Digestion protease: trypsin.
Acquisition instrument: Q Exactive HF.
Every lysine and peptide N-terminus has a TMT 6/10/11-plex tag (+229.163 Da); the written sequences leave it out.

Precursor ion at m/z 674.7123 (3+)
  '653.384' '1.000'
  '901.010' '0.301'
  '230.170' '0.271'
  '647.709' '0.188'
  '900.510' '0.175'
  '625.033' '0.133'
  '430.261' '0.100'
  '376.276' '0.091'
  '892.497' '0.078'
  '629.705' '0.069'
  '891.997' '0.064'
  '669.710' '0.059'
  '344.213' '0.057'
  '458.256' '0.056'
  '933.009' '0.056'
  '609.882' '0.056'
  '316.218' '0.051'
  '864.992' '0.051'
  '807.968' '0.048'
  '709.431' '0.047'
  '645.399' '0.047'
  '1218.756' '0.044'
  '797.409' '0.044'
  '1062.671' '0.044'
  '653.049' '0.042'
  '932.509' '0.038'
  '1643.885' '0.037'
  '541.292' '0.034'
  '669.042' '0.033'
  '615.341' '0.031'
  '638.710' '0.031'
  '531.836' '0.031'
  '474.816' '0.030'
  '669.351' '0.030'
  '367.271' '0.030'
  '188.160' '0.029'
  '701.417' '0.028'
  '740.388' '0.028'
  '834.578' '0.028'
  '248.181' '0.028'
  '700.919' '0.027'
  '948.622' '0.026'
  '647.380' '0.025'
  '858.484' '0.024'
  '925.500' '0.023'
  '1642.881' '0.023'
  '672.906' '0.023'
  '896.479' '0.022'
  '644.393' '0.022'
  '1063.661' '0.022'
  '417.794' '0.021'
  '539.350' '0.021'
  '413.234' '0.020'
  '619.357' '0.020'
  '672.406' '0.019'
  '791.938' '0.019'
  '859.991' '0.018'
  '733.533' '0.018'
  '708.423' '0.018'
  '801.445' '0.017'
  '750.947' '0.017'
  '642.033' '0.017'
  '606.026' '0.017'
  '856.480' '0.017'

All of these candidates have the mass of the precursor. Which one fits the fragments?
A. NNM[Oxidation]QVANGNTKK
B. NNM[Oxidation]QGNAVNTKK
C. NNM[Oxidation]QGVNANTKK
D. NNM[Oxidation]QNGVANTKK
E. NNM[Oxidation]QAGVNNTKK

E
Matched b and y ion counts: 11 for A, 11 for B, 11 for C, 11 for D and 15 for E.

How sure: 99%
What each peak is: whole tag = 230.170 | a1 = 316.218 | b1 = 344.213 | y2^2 = 367.271 | y1 = 376.276 | y3^2 = 417.794 | a2 = 430.261 | b2 = 458.256 | y4^2 = 474.816 | y5^2 = 531.836 | b3-64 = 541.292 | y7^2 = 609.882 | y8^2 = 645.399 | p-64^3 = 653.384 | p-17^3 = 669.042 | b4-64 = 669.351 | y9-17^2 = 700.919 | y9-17^2+i = 701.417 | y9^2 = 709.431 | y2 = 733.533 | b5-64 = 740.388 | b6-64 = 797.409 | y3 = 834.578 | b7-64 = 896.479 | y4 = 948.622 | y5 = 1062.671 | y5+i = 1063.661 | y7 = 1218.756